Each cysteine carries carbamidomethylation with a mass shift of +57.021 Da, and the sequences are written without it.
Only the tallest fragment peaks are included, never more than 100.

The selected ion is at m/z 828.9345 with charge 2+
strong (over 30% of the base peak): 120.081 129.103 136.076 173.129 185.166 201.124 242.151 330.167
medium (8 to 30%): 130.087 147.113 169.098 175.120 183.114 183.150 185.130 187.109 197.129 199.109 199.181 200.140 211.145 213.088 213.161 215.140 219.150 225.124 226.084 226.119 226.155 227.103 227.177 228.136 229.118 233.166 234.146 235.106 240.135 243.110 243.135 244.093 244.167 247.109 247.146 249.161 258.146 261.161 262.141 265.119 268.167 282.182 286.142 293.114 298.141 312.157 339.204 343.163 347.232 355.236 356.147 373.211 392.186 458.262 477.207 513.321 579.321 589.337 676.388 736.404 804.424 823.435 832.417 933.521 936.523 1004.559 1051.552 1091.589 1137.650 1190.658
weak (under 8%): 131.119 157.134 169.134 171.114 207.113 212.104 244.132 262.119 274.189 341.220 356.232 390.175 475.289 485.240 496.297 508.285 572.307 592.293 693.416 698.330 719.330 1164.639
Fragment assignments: imm. F at 120.081; y1-H2O+ at 129.103; y1-NH3+ at 130.087; imm. Y at 136.076; y1+ at 147.113; a2+ at 173.129; b2-H2O+ at 183.114; b2+ at 201.124; y2+ at 234.146; b3-H2O+ at 312.157; b3+ at 330.167; y3+ at 347.232; internal YLD at 392.186; y4-NH3+ at 458.262; y4+ at 475.289; y5-NH3+ at 572.307; y5+ at 589.337; y6+ at 736.404; y7+ at 823.435; y8+ at 936.523; y9+ at 1051.552; y10+ at 1164.639
Best match: SLEYLDLSFNQLSK, 99%
Modifications: none
Elemental formula: C75H117N17O25
Monoisotopic mass: 1655.8407 Da
Bonds covered: 12 of 13
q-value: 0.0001
Protein's organism: Cavia porcellus
Precursor neutral mass: 1655.854 Da
Residues the ladder does not order: S1-L2

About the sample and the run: Species listed for the study: Rattus norvegicus and Cavia porcellus. Protease: trypsin. Instrument and fragmentation method: Q Exactive, HCD.